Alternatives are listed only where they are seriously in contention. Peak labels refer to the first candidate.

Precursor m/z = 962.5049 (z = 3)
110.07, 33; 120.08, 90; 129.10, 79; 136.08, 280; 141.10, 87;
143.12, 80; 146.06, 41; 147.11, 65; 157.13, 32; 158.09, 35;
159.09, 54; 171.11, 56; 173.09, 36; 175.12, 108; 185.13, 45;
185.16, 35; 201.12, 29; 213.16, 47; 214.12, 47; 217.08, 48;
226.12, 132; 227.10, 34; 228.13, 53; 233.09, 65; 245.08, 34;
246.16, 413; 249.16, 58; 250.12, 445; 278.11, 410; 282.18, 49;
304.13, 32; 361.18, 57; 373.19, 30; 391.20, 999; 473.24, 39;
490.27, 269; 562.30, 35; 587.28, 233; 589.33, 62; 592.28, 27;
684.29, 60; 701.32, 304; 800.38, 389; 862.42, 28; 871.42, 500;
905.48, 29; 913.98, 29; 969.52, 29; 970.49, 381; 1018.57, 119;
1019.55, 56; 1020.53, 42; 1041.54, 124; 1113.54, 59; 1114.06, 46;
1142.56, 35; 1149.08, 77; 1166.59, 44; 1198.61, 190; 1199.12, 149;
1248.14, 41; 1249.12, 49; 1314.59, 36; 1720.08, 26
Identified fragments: 175.12: y1 | 246.16: y2 | 361.18: y3 | 587.28: y5 | 701.32: y6 | 800.38: y7 | 871.42: y8 | 970.49: y9 | 1041.54: y10 | 1142.56: y11 | 1149.08: y22^2+ | 1198.61: y23^2+ | 1248.14: y24^2+ | 278.11: b2 | 391.20: b3 | 490.27: b4 | 589.33: b5 | 1018.57: b9 | 158.09: y1-17 | 684.29: y6-17 | 373.19: b3-18 | 473.24: b4-17 | 913.98: b17-18^2+ | 250.12: a2 | 143.12: int(VA-28) | 171.11: int(VA) | 173.09: int(AT) | 185.16: int(LV-28) | 213.16: int(LV) | 214.12: int(VN) | 217.08: int(DT) | 227.10: int(PE) | 245.08: int(ED) | 136.08: imm(Y)
Proposed peptide: NYLVVATTRPETLLGDTAVAVNPEDAR, probability 99%
Elemental formula: C125H205N35O43
Precursor error: -0.1 ppm
Intensity explained: 79%
Bonds covered: 15 of 26
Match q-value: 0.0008
Residues whose order the peaks leave open: N1-Y2, A6-R9, P10-D16, P23-E24

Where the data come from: Digested with trypsin. The spectra were recorded on Q Exactive. These are deconvoluted peaks, so an ion of higher charge, the precursor included, can appear at its 1+ m/z.